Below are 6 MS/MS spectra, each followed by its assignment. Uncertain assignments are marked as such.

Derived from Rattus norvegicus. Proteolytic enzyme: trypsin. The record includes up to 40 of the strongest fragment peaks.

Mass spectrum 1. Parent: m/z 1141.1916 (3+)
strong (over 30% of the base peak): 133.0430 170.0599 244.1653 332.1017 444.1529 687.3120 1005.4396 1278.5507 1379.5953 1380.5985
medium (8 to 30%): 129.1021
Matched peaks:
* 244.17 = y2 +PK
* 687.31 = y6
* 1005.44 = y9 +GFN
* 1278.55 = y11 +SW
* 1379.60 = y12 +T
* 129.10 = y1-H2O
* 332.10 = int(C(+57.02)NG)
* 444.15 = int(PC(+57.02)GE)
* 133.04 = C(cam) immonium
* 1380.60 = y12 M+1
Top candidate: DTC(+57.02)KGDSGGPLIC(+57.02)NGVLQGITSWGFNPC(+57.02)GEPK (60%)

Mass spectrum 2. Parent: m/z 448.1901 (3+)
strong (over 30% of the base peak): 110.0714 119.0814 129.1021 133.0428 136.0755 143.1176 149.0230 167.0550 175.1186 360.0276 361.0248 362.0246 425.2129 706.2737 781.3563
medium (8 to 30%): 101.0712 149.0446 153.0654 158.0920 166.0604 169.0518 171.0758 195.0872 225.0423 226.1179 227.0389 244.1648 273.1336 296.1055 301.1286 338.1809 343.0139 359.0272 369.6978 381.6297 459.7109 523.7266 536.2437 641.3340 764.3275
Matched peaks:
* 175.12 = y1 +R
* 338.18 = y2 +Y
* 425.21 = y3 +S
* 781.36 = y7
* 459.71 = y8²⁺ +H
* 158.09 = y1-NH3
* 536.24 = y4-NH3
* 764.33 = y7-NH3
* 101.07 = Q immonium
* 110.07 = H immonium
* 133.04 = C(cam) immonium
* 136.08 = Y immonium
Top candidate: TC(+57.02)YHGNGQSYR (99%)
Precursor mass error: -2.6 ppm
Explained intensity: 31%
Protein's organism: Rattus norvegicus

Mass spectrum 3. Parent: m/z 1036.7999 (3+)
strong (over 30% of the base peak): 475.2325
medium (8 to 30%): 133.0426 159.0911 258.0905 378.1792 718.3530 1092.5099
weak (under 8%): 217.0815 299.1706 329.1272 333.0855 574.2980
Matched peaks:
* 378.18 = y3 +C(+57.02)AK
* 475.23 = y4 +P
* 574.30 = y5 +V
* 718.35 = y7 +GS
* 1092.51 = y10 +TSW
* 217.08 = b2 +DT
* 258.09 = int(PC(+57.02))
* 299.17 = int(LQG)
* 329.13 = int(PC(+57.02)A)
* 333.09 = int(C(+57.02)DG)
* 133.04 = C(cam) immonium
* 159.09 = W immonium
Top candidate: DTC(+57.02)TGDSGGPLLC(+57.02)DGVLQGITSWGSVPC(+57.02)AK (60%)

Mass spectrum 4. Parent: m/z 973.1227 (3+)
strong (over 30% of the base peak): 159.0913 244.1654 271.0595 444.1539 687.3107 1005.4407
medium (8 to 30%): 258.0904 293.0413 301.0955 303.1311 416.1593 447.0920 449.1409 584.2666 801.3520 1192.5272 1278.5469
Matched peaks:
* 244.17 = y2 +PK
* 687.31 = y6
* 801.35 = y7 +N
* 1005.44 = y9 +GF
* 1278.55 = y11 +SW
* 584.27 = b7
* 258.09 = int(PC(+57.02))
* 444.15 = int(PC(+57.02)GE)
* 159.09 = W immonium
Top candidate: GDSGGPLIC(+57.02)NGVLQGITSWGFNPC(+57.02)GEPK (60%)

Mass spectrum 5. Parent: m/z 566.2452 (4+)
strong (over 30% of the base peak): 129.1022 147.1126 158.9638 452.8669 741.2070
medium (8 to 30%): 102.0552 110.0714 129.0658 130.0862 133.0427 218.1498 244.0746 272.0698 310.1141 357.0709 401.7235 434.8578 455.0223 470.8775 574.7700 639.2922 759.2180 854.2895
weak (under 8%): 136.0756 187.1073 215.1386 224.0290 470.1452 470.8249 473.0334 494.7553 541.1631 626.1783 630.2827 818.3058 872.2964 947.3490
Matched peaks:
* 147.11 = y1 +K
* 218.15 = y2 +A
* 401.72 = y7²⁺
* 494.76 = y9²⁺ +AD
* 574.77 = y10²⁺ +C(+57.02)
* 639.29 = y11²⁺ +E
* 759.22 = b6
* 872.30 = b7 +L
* 129.10 = y1-H2O
* 130.09 = y1-NH3
* 630.28 = y11-H2O²⁺
* 272.07 = b2-H2O
* 626.18 = b5-H2O
* 741.21 = b6-H2O
* 854.29 = b7-H2O
* 102.06 = a1
* 310.11 = int(HGD)
* 470.15 = int(C(+57.02)HGD)
* 110.07 = H immonium
* 133.04 = C(cam) immonium
Top candidate: EC(+57.02)C(+57.02)HGDLLEC(+57.02)ADDRAELAK (90%)
Precursor mass error: +0.3 ppm
Explained intensity: 57%
Protein's organism: Rattus norvegicus

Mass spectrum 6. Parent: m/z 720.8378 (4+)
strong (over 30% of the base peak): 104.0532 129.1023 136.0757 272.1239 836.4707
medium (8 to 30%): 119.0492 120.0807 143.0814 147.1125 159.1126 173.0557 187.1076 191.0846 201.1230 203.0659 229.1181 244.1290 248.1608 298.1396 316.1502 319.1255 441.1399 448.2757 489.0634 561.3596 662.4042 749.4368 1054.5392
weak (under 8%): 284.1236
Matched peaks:
* 147.11 = y1 +K
* 248.16 = y2 +T
* 448.28 = y4 +SL
* 561.36 = y5 +L
* 662.40 = y6 +T
* 749.44 = y7 +S
* 836.47 = y8 +S
* 1054.54 = y10 +SM
* 173.06 = b2 +DG
* 272.12 = b3 +V
* 129.10 = y1-H2O
* 244.13 = a3
* 159.11 = int(SV-CO)
* 187.11 = int(SV)
* 201.12 = int(VT)
* 203.07 = int(DS)
* 229.12 = int(LD)
* 298.14 = int(LDS-H2O)
* 316.15 = int(LDS)
* 104.05 = M immonium
* 136.08 = Y immonium
Top candidate: DGVLDSVTDQDSKDSTYSMSSTLSLTK (90%)
Precursor mass error: -0.3 ppm
Explained intensity: 85%